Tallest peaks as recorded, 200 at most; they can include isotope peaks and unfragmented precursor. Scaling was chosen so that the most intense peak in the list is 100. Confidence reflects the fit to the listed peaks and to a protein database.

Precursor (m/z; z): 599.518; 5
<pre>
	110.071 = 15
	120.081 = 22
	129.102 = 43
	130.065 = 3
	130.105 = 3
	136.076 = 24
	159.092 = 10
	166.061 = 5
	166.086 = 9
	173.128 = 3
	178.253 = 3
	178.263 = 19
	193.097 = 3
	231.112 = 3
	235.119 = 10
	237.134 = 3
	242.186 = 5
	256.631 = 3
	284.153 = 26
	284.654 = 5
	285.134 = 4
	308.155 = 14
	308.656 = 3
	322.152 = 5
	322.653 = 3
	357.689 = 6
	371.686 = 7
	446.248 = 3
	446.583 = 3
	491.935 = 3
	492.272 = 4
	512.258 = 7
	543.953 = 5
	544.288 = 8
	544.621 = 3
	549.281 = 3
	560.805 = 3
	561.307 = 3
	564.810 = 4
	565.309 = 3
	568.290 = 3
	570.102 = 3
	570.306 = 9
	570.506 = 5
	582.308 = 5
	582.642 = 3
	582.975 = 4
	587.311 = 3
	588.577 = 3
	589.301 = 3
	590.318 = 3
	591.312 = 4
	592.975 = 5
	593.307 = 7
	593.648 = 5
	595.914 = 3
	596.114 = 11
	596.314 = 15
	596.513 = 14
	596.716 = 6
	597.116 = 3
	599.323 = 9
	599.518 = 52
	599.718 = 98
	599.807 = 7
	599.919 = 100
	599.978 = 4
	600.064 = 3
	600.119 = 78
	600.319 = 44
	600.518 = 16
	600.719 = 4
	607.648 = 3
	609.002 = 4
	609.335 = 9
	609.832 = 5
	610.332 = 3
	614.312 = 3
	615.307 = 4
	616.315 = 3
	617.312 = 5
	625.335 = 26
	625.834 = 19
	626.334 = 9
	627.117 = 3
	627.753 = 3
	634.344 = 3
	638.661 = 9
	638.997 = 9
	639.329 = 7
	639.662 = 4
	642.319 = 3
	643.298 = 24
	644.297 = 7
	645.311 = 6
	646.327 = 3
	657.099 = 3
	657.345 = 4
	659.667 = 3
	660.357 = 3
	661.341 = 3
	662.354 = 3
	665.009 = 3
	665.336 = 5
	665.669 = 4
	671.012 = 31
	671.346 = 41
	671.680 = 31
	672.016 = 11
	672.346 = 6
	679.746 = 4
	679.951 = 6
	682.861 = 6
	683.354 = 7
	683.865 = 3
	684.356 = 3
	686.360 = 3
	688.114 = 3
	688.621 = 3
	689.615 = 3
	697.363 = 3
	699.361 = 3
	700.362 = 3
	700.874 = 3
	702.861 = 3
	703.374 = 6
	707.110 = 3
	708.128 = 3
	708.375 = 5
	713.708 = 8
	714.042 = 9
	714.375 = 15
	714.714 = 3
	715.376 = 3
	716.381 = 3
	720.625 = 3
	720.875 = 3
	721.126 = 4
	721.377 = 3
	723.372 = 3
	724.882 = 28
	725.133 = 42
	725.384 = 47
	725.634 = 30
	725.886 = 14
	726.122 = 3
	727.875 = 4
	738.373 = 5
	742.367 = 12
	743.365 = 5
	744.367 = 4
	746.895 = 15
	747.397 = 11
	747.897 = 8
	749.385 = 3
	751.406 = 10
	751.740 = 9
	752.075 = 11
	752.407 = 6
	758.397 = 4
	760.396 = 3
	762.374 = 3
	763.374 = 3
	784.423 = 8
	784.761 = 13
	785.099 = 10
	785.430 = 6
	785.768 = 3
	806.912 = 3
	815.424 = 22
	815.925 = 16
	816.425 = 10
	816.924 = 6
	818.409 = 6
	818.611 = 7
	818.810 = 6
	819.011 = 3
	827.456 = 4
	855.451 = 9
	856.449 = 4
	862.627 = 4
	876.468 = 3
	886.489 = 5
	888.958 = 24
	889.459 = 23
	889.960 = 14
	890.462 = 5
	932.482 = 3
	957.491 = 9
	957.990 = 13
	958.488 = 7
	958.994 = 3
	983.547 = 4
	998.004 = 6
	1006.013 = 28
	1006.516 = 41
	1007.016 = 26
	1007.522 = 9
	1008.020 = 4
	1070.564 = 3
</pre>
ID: PSRNGMVLKPHFHKDWQRRVATWF
Estimated confidence: 90%
Chemical formula: C138H205N43O31S
Theoretical neutral mass: 2992.5507 Da
Explained intensity: 60%
Bonds covered: 11 of 23
Protein match: Large ribosomal subunit protein eL13 (RPL13, P26373)
Taxon: Homo sapiens
Neutral mass: 2992.554 Da
Order not fixed by the main ion series: P1-G5, K14-D15, W16-W23
Peak annotations: p^5 13C2 at 599.92; p^5 13C at 599.72; p^5 13C3 at 600.12; p^5 at 599.52; y15++ 13C at 1006.52; y15+++ 13C at 671.35; y15+++ at 671.01; y15+++ 13C2 at 671.68; y15++ at 1006.01; y9++ at 625.34; y15++ 13C2 at 1007.02; b6 at 643.30; y13++ at 888.96; y13++ 13C at 889.46; Imm-F at 120.08; y12++ at 815.42; y9++ 13C at 625.83; y12++ 13C at 815.93; Imm-H at 110.07; p-NH3^5 13C at 596.31; a7 at 714.38; y11++ at 746.90; y13++ 13C2 at 889.96; p-NH3^5 13C2 at 596.51; y18+++ 13C at 784.76; y14++ 13C at 957.99; b7 at 742.37; y11++ 13C at 747.40; y15+++ 13C3 at 672.02; p-NH3^5 at 596.11; Imm-W at 159.09; y18+++ 13C2 at 785.10; y12++ 13C2 at 816.43; y14+++ 13C at 639.00; y14+++ at 638.66; y16+++ 13C at 714.04; y14++ at 957.49; b8 at 855.45; y9++ 13C2 at 626.33; y15++ 13C3 at 1007.52; y1 at 166.09; b11++ at 609.34; y18+++ at 784.42; y16+++ at 713.71; y12+++ 13C at 544.29; y11++ 13C2 at 747.90; y14+++ 13C2 at 639.33; b7++ at 371.69; b6 13C at 644.30; y14++ 13C2 at 958.49; b5 at 512.26; y13+++ 13C at 593.31; p-NH3^5 13C3 at 596.72; b12++ at 682.86; y12++ 13C3 at 816.92; y18+++ 13C3 at 785.43; b6++ at 322.15; b11++ 13C at 609.83; y13+++ at 592.98; y12+++ at 543.95; b7 13C at 743.37; y13++ 13C3 at 890.46; b15+++ at 582.31; b8 13C at 856.45; a8 at 827.46; a6 at 615.31; b9++ at 492.27; b7 13C2 at 744.37; b9 at 983.55; b15+++ 13C2 at 582.98; y14+++ 13C3 at 639.66; b11++ 13C2 at 610.33; y12+++ 13C2 at 544.62; b6++ 13C at 322.65; y14++ 13C3 at 958.99; b5++ at 256.63; a7 13C at 715.38; b15+++ 13C at 582.64; y12-NH3++ at 806.91; p-H2O^5 at 595.91; internal PHFHKD at 762.37; a6 13C at 616.32; internal PHFHKD 13C at 763.37

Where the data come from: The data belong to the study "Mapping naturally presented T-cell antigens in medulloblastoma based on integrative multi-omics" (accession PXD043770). Source organism: Homo sapiens. Sample conditions: material: brain tumor tissue; clinical group: medulloblastoma; extract: HLA class II immunoprecipitation (Tü39 and L243). The peptides under study were measured in the absence of a protease digestion step. The mass spectrometer used was Orbitrap Fusion Lumos, with HCD as the fragmentation method.